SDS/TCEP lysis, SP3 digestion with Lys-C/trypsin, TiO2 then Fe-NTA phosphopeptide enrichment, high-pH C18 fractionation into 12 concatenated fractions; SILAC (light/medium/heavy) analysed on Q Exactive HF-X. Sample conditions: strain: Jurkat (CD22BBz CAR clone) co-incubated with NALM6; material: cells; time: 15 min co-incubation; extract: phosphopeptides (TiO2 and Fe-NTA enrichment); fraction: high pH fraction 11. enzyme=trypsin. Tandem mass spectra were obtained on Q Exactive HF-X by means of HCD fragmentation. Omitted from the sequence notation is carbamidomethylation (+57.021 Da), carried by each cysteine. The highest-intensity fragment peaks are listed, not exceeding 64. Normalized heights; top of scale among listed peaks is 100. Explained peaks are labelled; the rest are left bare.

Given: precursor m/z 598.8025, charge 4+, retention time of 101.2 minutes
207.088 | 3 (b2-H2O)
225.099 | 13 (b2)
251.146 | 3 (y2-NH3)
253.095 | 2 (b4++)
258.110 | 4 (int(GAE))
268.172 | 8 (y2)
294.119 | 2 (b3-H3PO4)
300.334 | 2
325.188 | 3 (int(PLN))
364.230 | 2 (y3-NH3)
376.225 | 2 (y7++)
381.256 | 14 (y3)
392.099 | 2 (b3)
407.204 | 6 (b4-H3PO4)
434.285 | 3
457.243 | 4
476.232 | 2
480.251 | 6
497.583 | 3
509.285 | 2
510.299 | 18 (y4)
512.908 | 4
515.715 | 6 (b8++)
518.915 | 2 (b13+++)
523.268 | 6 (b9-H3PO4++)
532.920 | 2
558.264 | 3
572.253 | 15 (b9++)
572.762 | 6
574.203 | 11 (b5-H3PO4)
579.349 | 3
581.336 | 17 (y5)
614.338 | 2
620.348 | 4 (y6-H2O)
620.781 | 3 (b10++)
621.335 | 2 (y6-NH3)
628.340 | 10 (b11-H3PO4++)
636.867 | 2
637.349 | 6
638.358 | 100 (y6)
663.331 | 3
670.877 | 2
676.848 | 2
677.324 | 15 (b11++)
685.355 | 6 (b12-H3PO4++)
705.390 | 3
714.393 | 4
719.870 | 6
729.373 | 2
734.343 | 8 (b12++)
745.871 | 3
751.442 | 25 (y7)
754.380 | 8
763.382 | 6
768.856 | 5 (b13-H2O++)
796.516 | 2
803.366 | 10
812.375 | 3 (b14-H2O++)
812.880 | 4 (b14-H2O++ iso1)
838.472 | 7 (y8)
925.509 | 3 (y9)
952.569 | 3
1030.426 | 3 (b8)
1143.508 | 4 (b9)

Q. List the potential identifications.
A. HSS[+79.9663]IS[+79.9663]PVR[+6.0201]LPLNSSLGAELSR[+6.0201], strong; alternatively HS[+79.9663]SIS[+79.9663]PVR[+6.0201]LPLNSSLGAELSR[+6.0201], very weak
The doubt is over which residue is modified.